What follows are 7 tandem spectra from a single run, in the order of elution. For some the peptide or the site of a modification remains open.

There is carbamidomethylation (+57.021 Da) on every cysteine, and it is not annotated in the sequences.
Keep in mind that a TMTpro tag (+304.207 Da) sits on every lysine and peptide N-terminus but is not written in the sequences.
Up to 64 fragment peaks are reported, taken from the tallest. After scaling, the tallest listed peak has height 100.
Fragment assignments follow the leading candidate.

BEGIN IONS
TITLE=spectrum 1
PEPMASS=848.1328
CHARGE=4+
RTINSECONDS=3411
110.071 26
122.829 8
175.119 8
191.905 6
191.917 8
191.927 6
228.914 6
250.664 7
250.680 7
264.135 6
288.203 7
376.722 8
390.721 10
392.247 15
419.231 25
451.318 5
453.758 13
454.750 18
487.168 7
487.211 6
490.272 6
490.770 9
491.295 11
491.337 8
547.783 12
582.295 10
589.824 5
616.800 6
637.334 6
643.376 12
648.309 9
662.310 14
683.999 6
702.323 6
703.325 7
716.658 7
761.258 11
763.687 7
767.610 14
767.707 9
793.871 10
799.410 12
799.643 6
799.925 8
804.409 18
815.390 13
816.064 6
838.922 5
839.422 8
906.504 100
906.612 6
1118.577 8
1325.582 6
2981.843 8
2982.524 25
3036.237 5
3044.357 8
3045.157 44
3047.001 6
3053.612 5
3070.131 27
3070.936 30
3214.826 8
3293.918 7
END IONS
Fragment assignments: 175.119 (y1), 288.203 (y2), 906.504 (y8), 453.758 (y8++), 1118.577 (y10), 804.409 (y15++), 392.247 (b1), 643.376 (b4), 390.721 (b5++), 419.231 (b6++), 454.750 (b7++), 490.272 (b8++), 547.783 (b9++), 838.922 (y16-H3PO4++), 582.295 (b10-H3PO4++), 662.310 (b11-H3PO4++), 110.071 (immonium H), 839.422 (y16-H3PO4++ iso1)
Proposed peptide: SPPGHGAADS[+79.9663]CPPS[+79.9663]PPSAHPDPPPPTELR - 98%
Intensity explained: 41%
Bonds covered: 12 of 28
Order taken from the database: P2-G4, S10-S14, P15-H19, P20-D21, P22-E27

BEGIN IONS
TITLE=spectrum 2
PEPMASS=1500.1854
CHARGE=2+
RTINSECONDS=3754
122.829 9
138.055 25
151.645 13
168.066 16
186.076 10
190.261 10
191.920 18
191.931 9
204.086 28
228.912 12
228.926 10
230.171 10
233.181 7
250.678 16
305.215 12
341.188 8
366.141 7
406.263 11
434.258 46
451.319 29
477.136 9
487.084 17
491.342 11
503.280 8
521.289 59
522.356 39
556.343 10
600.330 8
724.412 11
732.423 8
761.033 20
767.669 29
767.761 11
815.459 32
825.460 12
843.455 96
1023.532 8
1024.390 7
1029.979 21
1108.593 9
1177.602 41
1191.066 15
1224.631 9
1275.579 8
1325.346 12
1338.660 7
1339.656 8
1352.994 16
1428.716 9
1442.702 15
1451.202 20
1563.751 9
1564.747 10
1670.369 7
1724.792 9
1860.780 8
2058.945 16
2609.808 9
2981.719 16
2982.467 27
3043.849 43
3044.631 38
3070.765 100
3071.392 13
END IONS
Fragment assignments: 451.319 (y1), 522.356 (y2), 724.412 (y4), 825.460 (y5), 1275.579 (y9), 434.258 (b1), 521.289 (b2), 843.455 (b5), 1108.593 (b8), 1338.660 (b10), 1724.792 (b14), 1023.532 (y7-H3PO4), 1177.602 (y9-H3PO4), 1563.751 (y13-H3PO4), 2058.945 (y18-H3PO4), 1029.979 (y18-H3PO4++), 1191.066 (y21-H3PO4++), 503.280 (b2-H2O), 600.330 (b3-H2O), 406.263 (a1), 815.459 (a5), 1451.202 (parent-H3PO4++), 305.215 (intact tag), 1339.656 (b10 iso1), 1564.747 (y13-H3PO4 iso1)
Proposed peptide: ESPPQPPADDGAEEPGS[+79.9663]ETSDAK - 98%
Intensity explained: 45%
Bonds covered: 10 of 22
Order taken from the database: P3-Q5, P6-A8, G11-E14, P15-E18, S20-D21

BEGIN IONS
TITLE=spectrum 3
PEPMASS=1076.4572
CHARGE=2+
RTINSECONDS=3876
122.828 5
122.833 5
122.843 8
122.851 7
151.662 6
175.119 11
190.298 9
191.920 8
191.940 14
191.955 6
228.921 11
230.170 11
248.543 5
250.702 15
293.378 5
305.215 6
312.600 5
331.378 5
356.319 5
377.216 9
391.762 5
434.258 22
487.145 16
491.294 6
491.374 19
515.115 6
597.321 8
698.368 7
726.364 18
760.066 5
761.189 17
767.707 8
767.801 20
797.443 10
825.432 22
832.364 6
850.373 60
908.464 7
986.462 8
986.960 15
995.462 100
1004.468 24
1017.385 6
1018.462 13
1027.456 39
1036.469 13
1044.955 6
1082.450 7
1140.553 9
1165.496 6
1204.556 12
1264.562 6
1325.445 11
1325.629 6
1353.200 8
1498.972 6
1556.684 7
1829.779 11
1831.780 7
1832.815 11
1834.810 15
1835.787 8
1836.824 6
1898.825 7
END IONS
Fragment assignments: 175.119 (y1), 377.216 (y3), 850.373 (y7), 434.258 (b1), 597.321 (b2), 726.364 (b3), 825.432 (b4), 832.364 (y7-H2O), 1082.450 (y9-H3PO4), 908.464 (b5-CH4SO), 1204.556 (b7-H3PO4), 698.368 (a3), 797.443 (a4), 1027.456 (parent-H3PO4++), 305.215 (intact tag)
Proposed peptide: EYEVM[+15.9949]YS[+79.9663]PSCETTR - 99%
Intensity explained: 31%
Bonds covered: 7 of 13
Order taken from the database: M5-S7, P8-E11

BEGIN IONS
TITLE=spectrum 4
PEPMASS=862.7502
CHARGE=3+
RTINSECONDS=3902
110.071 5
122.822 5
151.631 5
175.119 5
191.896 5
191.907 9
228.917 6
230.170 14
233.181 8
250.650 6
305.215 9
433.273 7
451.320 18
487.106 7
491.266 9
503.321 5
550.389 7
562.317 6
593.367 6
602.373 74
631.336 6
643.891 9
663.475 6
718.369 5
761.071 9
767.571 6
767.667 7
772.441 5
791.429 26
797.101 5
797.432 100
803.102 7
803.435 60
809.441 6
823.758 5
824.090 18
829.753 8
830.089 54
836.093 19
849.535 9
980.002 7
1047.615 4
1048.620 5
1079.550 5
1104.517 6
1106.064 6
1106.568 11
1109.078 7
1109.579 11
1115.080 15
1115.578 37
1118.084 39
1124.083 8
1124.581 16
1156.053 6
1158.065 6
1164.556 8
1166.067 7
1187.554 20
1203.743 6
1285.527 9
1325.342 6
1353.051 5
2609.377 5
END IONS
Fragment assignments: 451.320 (y1), 550.389 (y2), 663.475 (y3), 849.535 (y5), 503.321 (y6++), 1203.743 (y8), 602.373 (y8++), 433.273 (b1), 562.317 (b2), 593.367 (y8-H2O++), 643.891 (y9-H3PO4++), 772.441 (y11-H3PO4++), 631.336 (b3-H3PO4), 718.369 (b4-H3PO4), 1104.517 (b7-H3PO4), 1285.527 (b8-H3PO4), 830.089 (parent-H3PO4+++), 305.215 (intact tag)
Proposed peptide: QES[+79.9663]SEQET[+79.9663]PTRGELVK - 65%; alternatively QESS[+79.9663]EQET[+79.9663]PTRGELVK - 30%

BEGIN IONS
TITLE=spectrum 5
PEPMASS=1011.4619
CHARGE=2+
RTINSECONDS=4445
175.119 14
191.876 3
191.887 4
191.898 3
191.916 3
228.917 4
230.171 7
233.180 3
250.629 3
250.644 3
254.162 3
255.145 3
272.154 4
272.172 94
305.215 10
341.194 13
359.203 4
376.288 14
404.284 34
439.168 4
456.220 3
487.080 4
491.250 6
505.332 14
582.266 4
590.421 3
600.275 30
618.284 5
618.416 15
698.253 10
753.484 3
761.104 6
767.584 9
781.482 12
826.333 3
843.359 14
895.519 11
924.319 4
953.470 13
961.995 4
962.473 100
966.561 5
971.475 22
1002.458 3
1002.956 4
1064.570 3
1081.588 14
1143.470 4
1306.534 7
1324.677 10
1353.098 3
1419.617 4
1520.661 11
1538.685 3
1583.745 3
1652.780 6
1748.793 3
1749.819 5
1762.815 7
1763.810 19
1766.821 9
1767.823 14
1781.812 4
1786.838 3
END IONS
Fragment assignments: 175.119 (y1), 272.172 (y2), 439.168 (y3), 698.253 (y6), 404.284 (b1), 505.332 (b2), 618.416 (b3), 781.482 (b4), 895.519 (b5), 966.561 (b6), 1081.588 (b7), 1324.677 (b9), 1583.745 (b12), 254.162 (y2-H2O), 255.145 (y2-NH3), 341.194 (y3-H3PO4), 456.220 (y4-H3PO4), 600.275 (y6-H3PO4), 843.359 (y8-H3PO4), 924.319 (y8-NH3), 1143.470 (y11-H3PO4), 1306.534 (y12-H3PO4), 1419.617 (y13-H3PO4), 1520.661 (y14-H3PO4), 1064.570 (b7-NH3), 1652.780 (b13-H3PO4), 1749.819 (b14-H3PO4), 376.288 (a1), 590.421 (a3), 753.484 (a4), 962.473 (parent-H3PO4++), 1002.458 (parent-H2O++), 1002.956 (parent-NH3++), 305.215 (intact tag)
Proposed peptide: VTLYNADQDGSDS[+79.9663]PR - 99%
Intensity explained: 73%
Bonds covered: 11 of 14
Order taken from the database: Q8-D9, G10-D12

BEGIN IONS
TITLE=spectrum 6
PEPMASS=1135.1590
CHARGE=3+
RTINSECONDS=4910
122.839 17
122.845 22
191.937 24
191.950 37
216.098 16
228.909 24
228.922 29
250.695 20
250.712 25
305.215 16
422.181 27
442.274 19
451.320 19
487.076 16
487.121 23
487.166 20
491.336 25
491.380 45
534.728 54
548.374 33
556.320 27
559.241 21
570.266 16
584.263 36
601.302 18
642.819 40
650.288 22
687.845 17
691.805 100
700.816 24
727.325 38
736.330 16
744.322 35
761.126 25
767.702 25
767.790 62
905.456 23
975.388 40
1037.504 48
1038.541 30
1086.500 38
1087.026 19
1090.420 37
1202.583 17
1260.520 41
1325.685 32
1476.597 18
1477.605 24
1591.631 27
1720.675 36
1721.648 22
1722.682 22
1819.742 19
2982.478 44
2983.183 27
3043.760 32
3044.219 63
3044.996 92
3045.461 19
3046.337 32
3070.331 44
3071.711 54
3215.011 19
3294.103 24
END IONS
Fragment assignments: 422.181 (y3), 559.241 (y4), 744.322 (y6), 975.388 (y8), 1090.420 (y9), 1260.520 (y11), 1476.597 (y13), 1591.631 (y14), 1720.675 (y15), 1819.742 (y16), 442.274 (b1), 556.320 (b2), 905.456 (b5), 650.288 (b8++), 700.816 (b9++), 736.330 (b10++), 534.728 (b6-H2O++), 584.263 (b7-H2O++), 601.302 (b8-H3PO4++), 691.805 (b9-H2O++), 727.325 (b10-H2O++), 305.215 (intact tag), 1477.605 (y13 iso1)
Proposed peptide: HNSFDT[+79.9663]VNTALVEDSEGLDCAGQHCSR - 70%; alternatively HNS[+79.9663]FDTVNTALVEDSEGLDCAGQHCSR - 30%

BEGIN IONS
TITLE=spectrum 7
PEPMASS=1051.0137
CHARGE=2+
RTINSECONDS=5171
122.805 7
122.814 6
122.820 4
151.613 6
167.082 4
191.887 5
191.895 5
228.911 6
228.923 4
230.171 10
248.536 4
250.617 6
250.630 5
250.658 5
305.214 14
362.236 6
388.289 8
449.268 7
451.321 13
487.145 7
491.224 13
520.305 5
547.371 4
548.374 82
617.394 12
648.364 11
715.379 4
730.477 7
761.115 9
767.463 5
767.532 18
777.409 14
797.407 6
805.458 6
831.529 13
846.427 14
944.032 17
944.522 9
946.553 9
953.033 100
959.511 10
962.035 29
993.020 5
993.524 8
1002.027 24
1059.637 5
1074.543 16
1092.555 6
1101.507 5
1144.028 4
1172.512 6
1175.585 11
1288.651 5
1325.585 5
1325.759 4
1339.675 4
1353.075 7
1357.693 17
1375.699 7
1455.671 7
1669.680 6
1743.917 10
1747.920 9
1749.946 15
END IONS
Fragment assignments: 451.321 (y1), 548.374 (y2), 715.379 (y3), 362.236 (b1), 449.268 (b2), 520.305 (b3), 648.364 (b4), 777.409 (b5), 1172.512 (b8), 617.394 (y3-H3PO4), 730.477 (y4-H3PO4), 831.529 (y5-H3PO4), 946.553 (y6-H3PO4), 1059.637 (y7-H3PO4), 846.427 (b6-H3PO4), 959.511 (b7-H3PO4), 1074.543 (b8-H3PO4), 1175.585 (b9-H3PO4), 1455.671 (b11-H3PO4), 1002.027 (parent-H3PO4++), 305.214 (intact tag)
Proposed peptide: GSAQES[+79.9663]LDTIS[+79.9663]PK - 99%
Intensity explained: 41%
Bonds covered: 9 of 12
Order taken from the database: S6-D8, T9-I10

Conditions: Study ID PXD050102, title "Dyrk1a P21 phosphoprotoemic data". This one is from Mus musculus. Whole brains snap-frozen, trypsin-digested, fractionated by solid-phase extraction; phosphopeptides enriched by site-specific antibody immunoaffinity (protein A beads); LC-MS/MS on Orbitrap Fusion. Sample conditions: material: whole brain; time: postnatal day 21; extract: phosphopeptide immunoaffinity enrichment. The protease here was trypsin. The instrument was Orbitrap Fusion, and the fragmentation method was HCD.